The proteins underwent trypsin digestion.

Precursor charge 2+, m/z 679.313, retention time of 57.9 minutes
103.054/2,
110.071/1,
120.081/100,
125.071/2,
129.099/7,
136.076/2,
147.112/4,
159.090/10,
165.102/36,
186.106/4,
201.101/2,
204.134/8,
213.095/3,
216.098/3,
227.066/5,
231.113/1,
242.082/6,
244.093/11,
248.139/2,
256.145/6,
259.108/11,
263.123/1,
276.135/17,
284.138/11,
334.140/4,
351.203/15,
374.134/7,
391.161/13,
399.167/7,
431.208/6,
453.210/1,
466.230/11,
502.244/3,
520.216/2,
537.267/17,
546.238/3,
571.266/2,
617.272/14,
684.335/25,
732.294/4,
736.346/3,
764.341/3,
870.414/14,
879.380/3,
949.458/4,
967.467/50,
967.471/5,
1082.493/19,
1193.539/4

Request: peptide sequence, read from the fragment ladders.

Charge 2+ and m/z 679.313 put the neutral mass of the precursor at 1356.611 Da.

Starting from water plus a proton (19.018), the y series reads from the C-terminus:
y1 147.112: +128.094 = K
y2 204.134: +57.022 = G
y3 351.203: +147.069 = F
y4 466.230: +115.027 = D
y5 537.267: +71.037 = A
y6 684.335: +147.068 = F
y7 870.414: +186.079 = W
y8 967.467: +97.053 = P
y9 1082.493: +115.026 = D
Remaining mass between the last y ion and MH+: 275.13 = a gap consistent with F + Q, or K + M(+15.99)

b series, N-terminal end first, starting from the mass of a proton (1.007):
b2 276.135: +275.128 = a gap consistent with F + Q, or K + M(+15.99)
b3 391.161: +115.026 = D

From these steps alone: <275.128>DPWFADFGK.

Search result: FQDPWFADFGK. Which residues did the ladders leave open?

Gap 275.128 -> FQ (275.127)
The whole peptide comes to 1356.614 Da, against 1356.611 measured.

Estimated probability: 99%
Fragment assignments: 147.112 y1 | 204.134 y2 | 351.203 y3 | 466.230 y4 | 537.267 y5 | 684.335 y6 | 870.414 y7 | 967.467 y8 | 1082.493 y9 | 276.135 b2 | 391.161 b3 | 949.458 y8-H2O | 259.108 b2-NH3 | 374.134 b3-NH3 | 248.139 a2 | 216.098 internal QD-CO | 244.093 internal QD | 256.145 internal PW-CO | 284.138 internal PW | 334.140 internal FAD | 399.167 internal DPW | 431.208 internal PWF | 502.244 internal PWFA | 520.216 internal WFAD | 546.238 internal DPWF | 617.272 internal PWFAD | 764.341 internal PWFADF | 120.081 Imm-F | 159.090 Imm-W